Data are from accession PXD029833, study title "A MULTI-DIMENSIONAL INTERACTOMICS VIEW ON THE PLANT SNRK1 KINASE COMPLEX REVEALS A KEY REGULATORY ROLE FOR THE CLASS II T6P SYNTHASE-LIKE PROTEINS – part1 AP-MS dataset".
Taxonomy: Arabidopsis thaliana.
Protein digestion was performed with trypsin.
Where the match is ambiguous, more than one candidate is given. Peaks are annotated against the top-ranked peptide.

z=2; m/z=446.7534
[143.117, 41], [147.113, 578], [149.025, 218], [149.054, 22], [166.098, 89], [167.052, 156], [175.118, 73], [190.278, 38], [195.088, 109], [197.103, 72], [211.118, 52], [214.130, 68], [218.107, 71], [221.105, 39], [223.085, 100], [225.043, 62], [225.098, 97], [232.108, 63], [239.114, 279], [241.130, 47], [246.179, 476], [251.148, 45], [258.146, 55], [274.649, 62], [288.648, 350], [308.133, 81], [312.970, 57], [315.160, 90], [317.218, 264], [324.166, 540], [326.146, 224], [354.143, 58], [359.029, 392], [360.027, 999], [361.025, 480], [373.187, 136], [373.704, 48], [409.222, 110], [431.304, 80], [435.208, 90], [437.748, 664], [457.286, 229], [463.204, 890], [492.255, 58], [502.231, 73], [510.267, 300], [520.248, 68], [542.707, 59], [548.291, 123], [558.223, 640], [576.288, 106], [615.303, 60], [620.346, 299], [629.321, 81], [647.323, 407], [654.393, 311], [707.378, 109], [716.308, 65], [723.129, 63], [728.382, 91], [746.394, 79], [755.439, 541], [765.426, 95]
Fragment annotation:
147.113,y1+ +K
246.179,y2+ +V
317.218,y3+ +A
654.393,y6+ +SHI
755.439,y7+ +T
239.114,b2+ +HT
326.146,b3+ +S
463.204,b4+ +H
232.108,b4++
576.288,b5+ +I
288.648,b5++
647.323,b6+ +A
324.166,b6++
746.394,b7+ +V
373.704,b7++
221.105,b2-H2O+
308.133,b3-H2O+
629.321,b6-H2O+
315.160,b6-H2O++
728.382,b7-H2O+
211.118,a2+
435.208,a4+
548.291,a5+
437.748,precursor-H2O++
197.103,int. SH-CO
225.098,int. SH
251.148,int. HI
409.222,int. SHIA
Best match: HTSHIAVK (firm)
Mods: none; Theoretical neutral mass: 891.4926 Da; Explained intensity: 55%; Bond coverage: 7 of 7; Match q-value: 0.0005; Peptide ends: one end was not made by the enzyme